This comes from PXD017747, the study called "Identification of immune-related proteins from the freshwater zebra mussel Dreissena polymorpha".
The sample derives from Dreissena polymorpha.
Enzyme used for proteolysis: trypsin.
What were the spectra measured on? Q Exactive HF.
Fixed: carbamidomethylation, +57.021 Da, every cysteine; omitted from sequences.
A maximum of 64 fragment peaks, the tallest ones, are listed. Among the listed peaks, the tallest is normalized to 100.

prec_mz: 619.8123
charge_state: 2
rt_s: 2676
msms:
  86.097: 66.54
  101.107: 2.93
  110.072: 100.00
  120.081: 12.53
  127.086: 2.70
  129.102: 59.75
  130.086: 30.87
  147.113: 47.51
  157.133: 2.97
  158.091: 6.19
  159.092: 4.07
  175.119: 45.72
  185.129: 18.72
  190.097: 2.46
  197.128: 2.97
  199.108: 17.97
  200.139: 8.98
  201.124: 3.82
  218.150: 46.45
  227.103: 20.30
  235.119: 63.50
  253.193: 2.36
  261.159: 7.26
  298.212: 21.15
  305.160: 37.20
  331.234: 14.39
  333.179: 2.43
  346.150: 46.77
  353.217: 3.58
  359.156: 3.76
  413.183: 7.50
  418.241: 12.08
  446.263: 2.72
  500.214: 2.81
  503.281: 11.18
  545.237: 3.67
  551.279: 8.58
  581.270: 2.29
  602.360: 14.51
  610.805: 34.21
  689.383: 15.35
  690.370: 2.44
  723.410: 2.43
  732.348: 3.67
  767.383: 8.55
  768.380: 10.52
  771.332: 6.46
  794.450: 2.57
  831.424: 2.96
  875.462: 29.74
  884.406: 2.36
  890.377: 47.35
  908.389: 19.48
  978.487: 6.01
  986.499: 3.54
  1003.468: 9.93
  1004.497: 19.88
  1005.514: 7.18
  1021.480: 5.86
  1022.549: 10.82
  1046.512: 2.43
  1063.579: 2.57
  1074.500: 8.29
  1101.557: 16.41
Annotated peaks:
y1 147.11
y2 218.15
y3 331.23
y4 446.26
y5 503.28
y7 689.38
y8 875.46
y9 1004.50
y10 1101.56
y10(2+) 551.28
b2 235.12
b8 908.39
b9 1021.48
y1-H2O 129.10
y1-NH3 130.09
y2-H2O 200.14
y2-NH3 201.12
y9-H2O 986.50
b3-H2O 346.15
b8-H2O 890.38
b9-H2O 1003.47
b10-H2O 1074.50
parent-H2O(2+) 610.81
int. IA-CO 157.13
int. IA 185.13
int. PE-CO 199.11
int. PE 227.10
int. SVGD 359.16
int. PEW 413.18
int. PEWS 500.21
Imm-L/I 86.10
Imm-K 101.11
Imm-H 110.07
Imm-W 159.09
Hits:
  HPEWSVGDIAK (0.99)
Molecular formula: C56H83N15O17
Calculated monoisotopic mass: 1237.6091 Da
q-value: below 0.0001